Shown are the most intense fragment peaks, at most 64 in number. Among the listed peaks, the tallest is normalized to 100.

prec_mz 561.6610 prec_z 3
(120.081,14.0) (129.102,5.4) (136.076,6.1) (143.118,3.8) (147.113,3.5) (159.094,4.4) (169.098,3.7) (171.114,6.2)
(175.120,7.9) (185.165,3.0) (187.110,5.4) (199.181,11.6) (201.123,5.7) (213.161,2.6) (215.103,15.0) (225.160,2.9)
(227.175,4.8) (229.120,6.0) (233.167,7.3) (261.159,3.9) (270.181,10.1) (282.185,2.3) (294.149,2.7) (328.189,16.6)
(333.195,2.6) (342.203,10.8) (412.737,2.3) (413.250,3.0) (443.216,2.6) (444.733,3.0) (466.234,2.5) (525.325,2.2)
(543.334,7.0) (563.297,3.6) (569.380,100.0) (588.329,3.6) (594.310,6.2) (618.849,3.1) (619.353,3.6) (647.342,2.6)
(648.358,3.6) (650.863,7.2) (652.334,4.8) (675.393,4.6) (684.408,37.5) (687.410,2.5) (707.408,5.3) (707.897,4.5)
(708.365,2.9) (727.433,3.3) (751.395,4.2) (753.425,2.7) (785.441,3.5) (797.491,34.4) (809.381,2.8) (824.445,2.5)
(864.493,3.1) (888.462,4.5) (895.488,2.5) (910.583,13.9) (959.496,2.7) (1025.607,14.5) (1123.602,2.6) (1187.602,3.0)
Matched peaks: 147.113 = y1 +K, 294.149 = y2 +M[+15.9949], 466.234 = y4 +AT, 652.334 = y6 +SV, 751.395 = y7 +V, 888.462 = y8 +H, 444.733 = y8^2, 959.496 = y9 +A, 1187.602 = y11 +DL, 594.310 = y11^2, 785.441 = y15^2, 171.114 = b2 +LG, 270.181 = b3 +V, 129.102 = y1-18, 412.737 = y8-64^2, 143.118 = a2
Peptide call: LGVLIDLAHVSVATM[+15.9949]K
Estimated confidence: probable, 90%
Alternative assignments: none
Formula: C75H131N19O22S; Calculated monoisotopic mass: 1681.9437 Da; Cleavages seen: 11 of 15; Source protein: Dipeptidase 1 (DPEP1, P16444); Location: 206-221

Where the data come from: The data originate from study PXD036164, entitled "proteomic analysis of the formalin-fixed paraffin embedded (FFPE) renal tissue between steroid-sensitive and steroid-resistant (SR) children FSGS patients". Sample organism: Homo sapiens. The sample: material: kidney biopsy, formalin-fixed paraffin-embedded; clinical group: focal segmental glomerulosclerosis (children). Digestion of the proteins employed trypsin. Spectra from Q Exactive HF, fragmentation method HCD.